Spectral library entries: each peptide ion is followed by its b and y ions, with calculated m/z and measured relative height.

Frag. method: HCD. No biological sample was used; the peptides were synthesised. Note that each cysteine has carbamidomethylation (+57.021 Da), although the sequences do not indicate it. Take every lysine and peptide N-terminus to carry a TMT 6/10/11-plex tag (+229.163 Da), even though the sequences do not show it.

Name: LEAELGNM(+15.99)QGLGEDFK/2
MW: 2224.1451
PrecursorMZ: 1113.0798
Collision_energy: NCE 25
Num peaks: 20
343.25 200 b1
376.28 266 y1
472.30 200 b2
523.34 999 y2
543.33 133 b3
638.37 200 y3
672.38 333 b4
785.46 400 b5
824.44 266 y5
842.48 133 b6
956.53 133 b7
994.54 200 y7
1103.56 133 b8
1122.60 67 y8
1231.62 133 b9
1288.64 67 b10
1401.72 133 b11
1440.70 200 y11
1553.78 67 y12
1702.82 200 b14

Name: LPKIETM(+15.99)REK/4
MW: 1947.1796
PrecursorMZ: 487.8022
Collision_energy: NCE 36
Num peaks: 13
331.21 136 y3²⁺
343.25 545 b1
376.28 500 y1
399.29 454 b3²⁺
455.25 227 y5²⁺
455.83 500 b4²⁺
481.96 91 b8³⁺
505.32 454 y2
520.35 999 b5²⁺
535.98 272 y9³⁺
570.87 272 b6²⁺
644.39 136 b7²⁺
786.96 91 b9²⁺

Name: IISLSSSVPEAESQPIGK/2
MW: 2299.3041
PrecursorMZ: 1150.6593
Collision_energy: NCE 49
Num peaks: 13
343.25 999 b1
376.28 150 y1
433.30 320 y2
456.34 470 b2
543.37 549 b3
546.38 70 y3
643.43 210 y4
656.45 210 b4
743.49 230 b5
830.52 100 b6
858.52 10 y6
917.55 70 b7
1016.62 10 b8

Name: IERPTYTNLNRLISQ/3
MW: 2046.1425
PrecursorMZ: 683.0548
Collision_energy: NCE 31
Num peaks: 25
147.08 386 y1
234.11 999 y2
314.70 719 b3²⁺
343.25 88 b1
347.19 53 y3
413.75 70 b5²⁺
460.28 35 y4
472.30 123 b2
495.28 70 b6²⁺
545.81 123 b7²⁺
602.83 280 b8²⁺
616.38 53 y5
659.37 298 b9²⁺
710.38 35 y12²⁺
716.39 88 b10²⁺
730.42 123 y6
788.43 70 y13²⁺
794.44 18 b11²⁺
852.96 70 y14²⁺
907.53 53 b13²⁺
951.04 35 b14²⁺
957.55 88 y8
1058.60 88 y9
1221.66 18 y10
1419.76 53 y12

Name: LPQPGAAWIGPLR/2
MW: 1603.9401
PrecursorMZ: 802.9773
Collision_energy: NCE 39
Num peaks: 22
175.12 110 y1
343.25 939 b1
385.26 40 y3
440.31 50 b2
442.28 100 y4
519.30 40 y10²⁺
555.36 60 y5
568.37 160 b3
631.85 10 y12²⁺
722.44 10 b5
741.44 50 y6
793.48 40 b6
812.48 50 y7
864.51 80 b7
883.51 20 y8
940.54 50 y9
1037.59 470 y10
1050.59 40 b8
1163.68 20 b9
1165.65 30 y11
1220.70 20 b10
1262.70 999 y12

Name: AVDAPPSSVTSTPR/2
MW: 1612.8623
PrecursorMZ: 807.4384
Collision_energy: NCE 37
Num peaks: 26
175.12 50 y1
272.17 120 y2
301.21 360 b1
373.22 30 y3
400.28 160 b2
460.25 40 y4
466.25 10 y9²⁺
514.77 50 y10²⁺
515.30 999 b3
561.30 30 y5
586.34 410 b4
660.37 20 y6
683.39 60 b5
747.40 30 y7
834.43 20 y8
867.48 30 b7
931.48 100 y9
954.51 60 b8
1028.54 440 y10
1053.58 30 b9
1099.57 619 y11
1154.63 20 b10
1214.60 130 y12
1241.66 10 b11
1313.67 90 y13
1342.71 10 b12